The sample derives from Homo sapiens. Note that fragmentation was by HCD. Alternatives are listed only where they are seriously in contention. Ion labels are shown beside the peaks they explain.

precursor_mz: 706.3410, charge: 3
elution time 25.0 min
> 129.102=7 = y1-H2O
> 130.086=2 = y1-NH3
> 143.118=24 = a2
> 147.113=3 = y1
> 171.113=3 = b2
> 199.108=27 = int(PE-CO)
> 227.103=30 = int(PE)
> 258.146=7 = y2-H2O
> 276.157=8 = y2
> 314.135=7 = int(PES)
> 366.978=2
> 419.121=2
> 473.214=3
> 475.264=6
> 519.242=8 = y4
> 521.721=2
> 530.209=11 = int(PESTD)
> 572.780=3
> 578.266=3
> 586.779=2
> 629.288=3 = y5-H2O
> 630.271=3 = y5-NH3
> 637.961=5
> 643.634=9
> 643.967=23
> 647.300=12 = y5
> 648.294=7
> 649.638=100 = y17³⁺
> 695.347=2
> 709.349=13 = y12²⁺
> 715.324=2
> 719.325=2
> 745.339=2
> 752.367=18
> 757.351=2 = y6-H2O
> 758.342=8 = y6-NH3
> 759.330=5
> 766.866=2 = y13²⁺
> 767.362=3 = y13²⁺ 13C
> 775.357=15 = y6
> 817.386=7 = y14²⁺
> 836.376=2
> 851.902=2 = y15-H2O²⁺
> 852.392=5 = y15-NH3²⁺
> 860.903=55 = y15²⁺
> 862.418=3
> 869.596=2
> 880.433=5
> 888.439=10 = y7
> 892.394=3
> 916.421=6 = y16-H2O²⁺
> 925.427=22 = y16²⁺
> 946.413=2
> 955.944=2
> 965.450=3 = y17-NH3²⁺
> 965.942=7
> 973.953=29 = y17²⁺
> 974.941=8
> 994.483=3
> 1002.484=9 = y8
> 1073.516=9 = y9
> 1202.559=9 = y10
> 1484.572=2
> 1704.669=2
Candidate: GLPESTDSKEANLQQNEEK
Posterior probability: 0.99
Chemical formula: C86H141N25O37; Calculated mass: 2115.9920 Da; Intensity explained: 77%; Protein: Serine/threonine-protein phosphatase 4 regulatory subunit 2 (PPP4R2, Q9NY27); Species: Homo sapiens; Neutral mass: 2116.001 Da; Order not fixed by the main ion series: G1-L2, S8-K9, N16-E17